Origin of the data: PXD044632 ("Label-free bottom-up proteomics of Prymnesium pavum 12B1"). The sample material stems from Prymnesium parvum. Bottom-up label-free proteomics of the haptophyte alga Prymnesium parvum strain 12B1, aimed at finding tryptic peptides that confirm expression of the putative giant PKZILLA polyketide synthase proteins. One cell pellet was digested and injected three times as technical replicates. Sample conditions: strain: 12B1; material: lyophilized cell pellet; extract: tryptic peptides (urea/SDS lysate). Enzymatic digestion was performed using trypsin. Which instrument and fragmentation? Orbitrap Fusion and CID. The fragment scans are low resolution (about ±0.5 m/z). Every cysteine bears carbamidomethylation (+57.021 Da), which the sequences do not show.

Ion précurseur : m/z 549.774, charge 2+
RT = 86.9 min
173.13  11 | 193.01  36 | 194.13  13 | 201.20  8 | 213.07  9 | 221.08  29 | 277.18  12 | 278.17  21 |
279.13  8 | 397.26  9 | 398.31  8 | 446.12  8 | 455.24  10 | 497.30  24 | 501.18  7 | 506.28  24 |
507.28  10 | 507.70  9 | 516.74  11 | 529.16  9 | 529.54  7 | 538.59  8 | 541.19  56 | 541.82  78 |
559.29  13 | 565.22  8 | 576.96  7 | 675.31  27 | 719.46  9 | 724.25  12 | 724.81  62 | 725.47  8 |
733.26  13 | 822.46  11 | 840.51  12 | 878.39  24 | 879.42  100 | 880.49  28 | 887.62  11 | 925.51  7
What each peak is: y(4)+ = 446.12, y(5)+ = 559.29, y(8)+ = 878.39, b(2)+ = 221.08, b(3)+ = 278.17, a(2)+ = 193.01, a(4)+ = 397.26
Candidates:
#1 GYGFDIGEIK - 90%
Monoisotopic mass: 1097.5393 Da
Matched intensity: 18%
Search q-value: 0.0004
Source protein: Glutathione reductase (AB1Y20_022870, A0AB34JC49)
Residues whose order the peaks leave open: G1-Y2, F4-D5, G7-K10